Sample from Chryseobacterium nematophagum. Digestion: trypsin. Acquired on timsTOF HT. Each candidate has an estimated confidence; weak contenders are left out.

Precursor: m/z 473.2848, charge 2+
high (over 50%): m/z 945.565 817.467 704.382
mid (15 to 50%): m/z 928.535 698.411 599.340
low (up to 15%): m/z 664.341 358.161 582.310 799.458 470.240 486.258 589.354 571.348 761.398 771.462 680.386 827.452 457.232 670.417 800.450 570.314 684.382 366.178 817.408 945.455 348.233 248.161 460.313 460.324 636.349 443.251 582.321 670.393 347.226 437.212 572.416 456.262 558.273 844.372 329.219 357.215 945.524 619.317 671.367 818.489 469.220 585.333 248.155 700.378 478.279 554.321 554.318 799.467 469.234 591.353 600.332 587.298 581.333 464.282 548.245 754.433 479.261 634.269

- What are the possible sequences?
  KLN[Deamidated]EIVTK (confidence 99%)

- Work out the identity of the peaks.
  945.57 parent, 817.47 y7, 704.38 y6, 698.41 b6, 599.34 b5, 358.16 internal LN[Deamidated]E, 582.31 b5-NH3, 799.46 b7, 486.26 b4, 589.35 y5, 571.35 y5-H2O, 771.46 a7, 457.23 internal N[Deamidated]EIV, 670.42 a6, 800.45 y7-NH3, 248.16 y2, 460.31 y4, 443.25 internal EIVT, 347.23 y3, 329.22 a3, 357.22 b3, 469.23 b4-NH3, 581.33 b5-H2O, 464.28 parent-H2O^2

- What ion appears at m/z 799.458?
  m/z 799.458: b7, the first 7 residues (KLNEIVT), charge 1+.